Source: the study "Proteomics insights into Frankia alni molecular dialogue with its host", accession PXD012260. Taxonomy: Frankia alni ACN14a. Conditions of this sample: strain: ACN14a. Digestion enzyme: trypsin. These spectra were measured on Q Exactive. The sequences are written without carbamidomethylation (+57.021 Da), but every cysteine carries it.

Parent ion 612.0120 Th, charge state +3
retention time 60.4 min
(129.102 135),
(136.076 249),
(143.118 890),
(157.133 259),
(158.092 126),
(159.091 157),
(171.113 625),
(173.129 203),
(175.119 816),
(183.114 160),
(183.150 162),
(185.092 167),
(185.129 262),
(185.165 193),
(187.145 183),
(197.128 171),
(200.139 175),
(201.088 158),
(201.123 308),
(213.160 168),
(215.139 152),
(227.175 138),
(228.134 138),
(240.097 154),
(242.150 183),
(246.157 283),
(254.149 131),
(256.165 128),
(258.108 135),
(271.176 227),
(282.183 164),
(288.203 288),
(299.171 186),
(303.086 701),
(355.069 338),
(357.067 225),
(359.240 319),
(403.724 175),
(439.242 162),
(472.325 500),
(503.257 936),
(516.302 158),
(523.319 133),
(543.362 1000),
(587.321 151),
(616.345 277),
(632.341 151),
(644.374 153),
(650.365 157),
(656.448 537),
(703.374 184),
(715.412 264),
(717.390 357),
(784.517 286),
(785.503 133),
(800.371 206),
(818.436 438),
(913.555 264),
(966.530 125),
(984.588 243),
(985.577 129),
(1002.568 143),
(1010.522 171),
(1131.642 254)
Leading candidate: AVAGGLYAFAEQLALALR
Probability: 0.99
Modifications: none
Chemical formula: C85H136N22O23
Cleavages seen: 13 of 17
Species: Frankia alni
Precursor neutral mass: 1833.014 Da
Annotated peaks:
y1: 175.119
y2: 288.203
y3: 359.240
y4: 472.325
y5: 543.362
y6: 656.448
y8: 913.555
y9: 984.588
b2: 171.113
b3: 242.150
b4: 299.171
b7: 632.341
b8: 703.374
y1-NH3: 158.092
y2-NH3: 271.176
a2: 143.118
LA-CO internal: 157.133
LA internal: 185.129
AE internal: 201.088
VAG internal: 228.134
EQ-H2O internal: 240.097
ALA internal: 256.165
EQ internal: 258.108
immonium Y: 136.076